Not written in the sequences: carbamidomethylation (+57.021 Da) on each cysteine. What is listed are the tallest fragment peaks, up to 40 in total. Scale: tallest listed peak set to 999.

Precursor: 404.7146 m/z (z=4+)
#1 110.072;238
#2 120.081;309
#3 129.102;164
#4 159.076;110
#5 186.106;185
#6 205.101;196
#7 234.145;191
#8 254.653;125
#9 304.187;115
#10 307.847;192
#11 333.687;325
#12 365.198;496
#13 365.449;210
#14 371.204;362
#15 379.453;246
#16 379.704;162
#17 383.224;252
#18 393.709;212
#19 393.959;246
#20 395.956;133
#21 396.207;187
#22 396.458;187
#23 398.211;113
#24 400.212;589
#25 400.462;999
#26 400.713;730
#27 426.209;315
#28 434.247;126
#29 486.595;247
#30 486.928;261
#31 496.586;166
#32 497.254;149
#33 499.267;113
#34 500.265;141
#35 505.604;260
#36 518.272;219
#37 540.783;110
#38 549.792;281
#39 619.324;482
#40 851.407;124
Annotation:
m/z 234.145: y2+
m/z 371.204: y3+
m/z 186.106: y3++
m/z 518.272: y4+
m/z 619.324: y5+
m/z 851.407: y7+
m/z 426.209: y7++
m/z 398.211: y10+++
m/z 486.595: y12+++
m/z 365.198: y12++++
m/z 505.604: y13+++
m/z 379.453: y13++++
m/z 159.076: b2+
m/z 333.687: b6++
m/z 383.224: b7++
m/z 499.267: b9++
m/z 549.792: b10++
m/z 129.102: y1-H2O+
m/z 500.265: y4-H2O+
m/z 540.783: b10-H2O++
m/z 400.212: p-H2O++++
m/z 400.462: p-NH3++++
m/z 110.072: immonium H
m/z 120.081: immonium F
m/z 365.449: y12++++ M+1
m/z 379.704: y13++++ M+1
m/z 400.713: p-NH3++++ M+1
m/z 486.928: y12+++ M+1
Peptide candidates:
  TGHKNKVTMTFHSK	0.99
Mods: none | Calculated monoisotopic mass: 1614.8300 Da | Mass error: -0.5 ppm | Intensity explained: 80% | Backbone bonds with an ion: 9 of 13 | Protein match: Cysteine dioxygenase type 1 (CDO1, Q16878) | Species: Homo sapiens | Observed mass: 1614.829 Da

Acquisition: The sample under study is from Homo sapiens. The peptides come from proteins digested with trypsin. The peptide ions were fragmented by HCD.